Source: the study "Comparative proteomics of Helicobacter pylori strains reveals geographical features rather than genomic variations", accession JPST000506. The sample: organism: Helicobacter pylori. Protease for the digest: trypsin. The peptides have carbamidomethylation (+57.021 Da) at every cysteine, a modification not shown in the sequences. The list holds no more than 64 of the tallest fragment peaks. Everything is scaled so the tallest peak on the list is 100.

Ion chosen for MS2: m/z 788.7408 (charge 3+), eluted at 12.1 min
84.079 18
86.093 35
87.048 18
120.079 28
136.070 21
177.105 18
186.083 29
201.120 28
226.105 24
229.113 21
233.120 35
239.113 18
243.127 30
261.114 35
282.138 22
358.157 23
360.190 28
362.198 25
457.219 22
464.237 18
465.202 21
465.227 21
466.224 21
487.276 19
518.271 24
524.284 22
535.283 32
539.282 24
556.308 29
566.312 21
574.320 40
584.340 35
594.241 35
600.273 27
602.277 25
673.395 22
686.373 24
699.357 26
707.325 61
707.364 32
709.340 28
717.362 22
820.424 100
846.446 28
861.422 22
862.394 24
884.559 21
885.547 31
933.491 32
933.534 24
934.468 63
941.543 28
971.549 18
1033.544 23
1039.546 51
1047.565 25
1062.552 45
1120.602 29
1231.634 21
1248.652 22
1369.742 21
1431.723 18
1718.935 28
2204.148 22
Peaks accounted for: y7 at 820.424 | y8 at 933.491 | y9 at 1062.552 | b5 at 584.340 | b6 at 699.357 | b7 at 846.446 | b11 at 1231.634 | b13 at 1431.723 | b13-H2O^2 at 707.364 | a2 at 201.120 | imm. F at 120.079
Hits:
1) DINKLDFSIANAEIIIECTGK (90%)
Elemental formula: C103H170N26O35S | Theoretical neutral mass: 2363.2043 Da | Observed mass: 2363.201 Da